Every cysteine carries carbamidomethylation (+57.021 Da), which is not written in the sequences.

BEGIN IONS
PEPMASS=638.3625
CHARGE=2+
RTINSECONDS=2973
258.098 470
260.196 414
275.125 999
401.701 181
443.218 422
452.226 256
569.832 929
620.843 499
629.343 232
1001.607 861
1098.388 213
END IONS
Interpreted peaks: 275.125 b_2, 569.832 y_11^2+, 1001.607 y_10, 443.218 b_9-H2O^2+, 260.196 y_2, 452.226 b_9^2+, 401.701 b_8^2+
Best candidate: HHGSAVVNTIIK (prob. 90%)
Chemical formula: C56H94N18O16
Share of listed intensity explained: 74%
Bonds covered: 5 of 11
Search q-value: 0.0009
From protein: Metallophosphoesterase TT1561-like domain-containing protein (aq_1956, O67769)
Species: Aquifex aeolicus
Measured neutral mass: 1274.710 Da
Order not shown by the fragments: G3-N8, I11-K12

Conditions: Sample from Aquifex aeolicus. Sample details: strain: VF5; material: cells; medium: SME mineral medium with H2/CO2 and thiosulfate; time: late exponential phase; extract: soluble fraction. The proteins had been digested by trypsin. Spectra from Q Exactive, fragmentation method HCD.